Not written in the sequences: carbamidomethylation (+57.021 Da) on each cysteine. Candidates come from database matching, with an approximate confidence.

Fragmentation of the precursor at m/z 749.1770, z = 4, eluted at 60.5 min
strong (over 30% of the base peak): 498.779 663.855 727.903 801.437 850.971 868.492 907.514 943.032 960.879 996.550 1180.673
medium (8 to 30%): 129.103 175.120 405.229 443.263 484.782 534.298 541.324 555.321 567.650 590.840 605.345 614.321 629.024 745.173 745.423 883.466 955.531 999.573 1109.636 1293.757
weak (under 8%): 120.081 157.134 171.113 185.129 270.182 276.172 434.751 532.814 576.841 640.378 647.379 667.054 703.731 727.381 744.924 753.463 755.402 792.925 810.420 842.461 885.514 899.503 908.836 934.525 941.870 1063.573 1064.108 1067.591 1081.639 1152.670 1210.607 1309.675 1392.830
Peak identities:
- immonium F, 120.081
- internal-IA-28, 157.134
- b2, 171.113
- y1, 175.120
- internal-IA, 185.129
- b3, 270.182
- internal-FK, 276.172
- y3, 405.229
- b8^2, 434.751
- b9^2, 498.779
- b10^2, 555.321
- y13^3, 567.650
- b11^2, 590.840
- y14^3, 605.345
- y9^2, 614.321
- y15^3, 629.024
- b12^2, 647.379
- y10^2, 663.855
- y11^2, 727.903
- prec-17^4, 744.924
- prec-17^4 isotope, 745.173
- prec-17^4 2nd isotope, 745.423
- b7, 753.463
- y12-17^2, 792.925
- y12^2, 801.437
- y6, 810.420
- y13-17^2, 842.461
- y13^2, 850.971
- b8, 868.492
- y14^2, 907.514
- y22^3, 908.836
- y15-17^2, 934.525
- y23^3, 941.870
- y15^2, 943.032
- y24^3, 960.879
- b9, 996.550
- y16^2, 999.573
- a10, 1081.639
- b10, 1109.636
- a11, 1152.670
- b11, 1180.673
- y9-17, 1210.607
- b12, 1293.757
- y10-17, 1309.675
- b13, 1392.830
Candidate sequences: {"IGVLRVDDQIAIVFKVFNRYLEVMR": "firm, 99%"}
PTMs: none
Chemical formula: C138H225N37O35S
Monoisotopic mass: 2992.6685 Da
Mass error: +3.5 ppm
Matched intensity: 87%
Backbone bonds with an ion: 16 of 24
From protein: Serine/threonine-protein phosphatase 2A activator (PTPA, Q15257)
Protein positions: 204-228
Organism: Homo sapiens
Stretches of unproven order: L4-D7, F17-R19, Y20-E22, V23-M24

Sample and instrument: The sample under study is from Homo sapiens. The enzyme used for digestion was trypsin. Fragment ions were generated by HCD.